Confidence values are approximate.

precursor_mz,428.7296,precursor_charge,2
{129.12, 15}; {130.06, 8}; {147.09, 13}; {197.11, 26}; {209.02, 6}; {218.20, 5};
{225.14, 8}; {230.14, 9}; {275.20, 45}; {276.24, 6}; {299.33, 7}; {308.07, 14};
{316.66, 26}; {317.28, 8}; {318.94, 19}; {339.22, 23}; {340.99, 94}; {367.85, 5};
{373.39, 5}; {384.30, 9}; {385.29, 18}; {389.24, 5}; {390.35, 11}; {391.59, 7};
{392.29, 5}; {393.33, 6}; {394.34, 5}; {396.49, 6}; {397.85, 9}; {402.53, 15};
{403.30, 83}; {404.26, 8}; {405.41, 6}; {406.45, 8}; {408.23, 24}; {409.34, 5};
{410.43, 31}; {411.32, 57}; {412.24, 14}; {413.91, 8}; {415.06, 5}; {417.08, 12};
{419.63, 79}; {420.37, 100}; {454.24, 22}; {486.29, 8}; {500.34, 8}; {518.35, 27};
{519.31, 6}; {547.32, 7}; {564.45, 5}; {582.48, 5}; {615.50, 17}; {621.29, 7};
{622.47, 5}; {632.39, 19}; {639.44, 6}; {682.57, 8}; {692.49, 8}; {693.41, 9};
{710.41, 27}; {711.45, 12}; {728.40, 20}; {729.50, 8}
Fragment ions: 147.09 is y1, 218.20 is y2, 275.20 is y3, 403.30 is y4, 518.35 is y5, 632.39 is y6, 316.66 is y6 2+, 373.39 is y7 2+, 225.14 is b2, 339.22 is b3, 454.24 is b4, 582.48 is b5, 639.44 is b6, 710.41 is b7, 129.12 is y1-H2O, 500.34 is y5-H2O, 728.40 is y7-NH3, 621.29 is b6-H2O, 693.41 is b7-NH3, 197.11 is a2, 419.63 is prec-H2O 2+, 404.26 is y4 isotope, 519.31 is y5 isotope, 711.45 is b7 isotope, 729.50 is y7-NH3 isotope
First choice: (-17.03)-QINDKGAK, probability 99%
Monoisotopic mass: 855.4450 Da
Matched intensity: 46%
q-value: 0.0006
Observed mass: 855.445 Da
Order not shown by the fragments: none

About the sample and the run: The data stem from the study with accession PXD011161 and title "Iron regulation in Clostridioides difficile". Organism: Clostridioides difficile 050-P50-2011. Conditions of this sample: material: cells (cytoplasmic proteome); genotype: wild type; treatment: low iron; dose: 0.2 µM iron; time: exponential growth phase; medium: Clostridium difficile minimal medium (CDMM). Enzyme: trypsin. MS instrument: LTQ Orbitrap Elite | fragmentation: CID. Fragment m/z values are accurate only to about 0.5.